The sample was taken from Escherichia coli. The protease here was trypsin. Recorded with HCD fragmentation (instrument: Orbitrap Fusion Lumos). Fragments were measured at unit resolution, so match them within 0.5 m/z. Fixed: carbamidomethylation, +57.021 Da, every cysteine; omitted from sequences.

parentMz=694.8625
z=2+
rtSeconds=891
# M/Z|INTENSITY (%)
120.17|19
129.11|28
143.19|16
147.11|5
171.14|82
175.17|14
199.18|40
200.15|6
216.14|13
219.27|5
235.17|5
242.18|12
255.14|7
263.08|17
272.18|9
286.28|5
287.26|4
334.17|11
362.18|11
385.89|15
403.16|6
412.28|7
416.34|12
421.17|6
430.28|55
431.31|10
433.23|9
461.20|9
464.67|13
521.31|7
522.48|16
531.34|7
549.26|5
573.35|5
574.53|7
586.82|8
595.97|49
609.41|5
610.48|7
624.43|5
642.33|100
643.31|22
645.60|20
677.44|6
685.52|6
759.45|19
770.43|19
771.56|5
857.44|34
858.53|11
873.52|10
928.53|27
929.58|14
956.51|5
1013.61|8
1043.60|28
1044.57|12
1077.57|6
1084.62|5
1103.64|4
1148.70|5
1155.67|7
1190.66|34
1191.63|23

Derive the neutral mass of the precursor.
1387.710 Da. Working: subtract the proton mass 1.00728 from the m/z, then multiply by 2.

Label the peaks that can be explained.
{"y1 +R": 175.17, "y2 +P": 272.18, "y4 +GT": 430.28, "y6 +PD": 642.33, "y7 +K": 770.43, "y7^2+": 385.89, "y8 +S": 857.44, "y9 +A": 928.53, "y10 +D": 1043.60, "y10^2+": 522.48, "y11 +F": 1190.66, "y11^2+": 595.97, "y12^2+ +V": 645.60, "b2 +VV": 199.18, "b4 +FD": 461.20, "y2-NH3": 255.14, "y4-H2O": 412.28, "y6-H2O": 624.43, "y11-H2O^2+": 586.82, "a2": 171.14, "a4": 433.23, "immonium F": 120.17, "y4 isotope": 431.31, "y6 isotope": 643.31, "y7 isotope": 771.56, "y8 isotope": 858.53, "y9 isotope": 929.58, "y10 isotope": 1044.57, "y11 isotope": 1191.63}

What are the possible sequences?
* VVFDASKPDGTPR [0.99]

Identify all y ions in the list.
y1, y2, y4, y6, y7, y8, y9, y10, y11 and y12.

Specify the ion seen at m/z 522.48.
Peak m/z 522.48 -> y10^2+: the last 10 residues (DASKPDGTPR), charge 2+.

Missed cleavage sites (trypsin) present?
No.

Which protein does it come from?
GDP-L-fucose synthase (fcl, P32055), residues 270 to 282.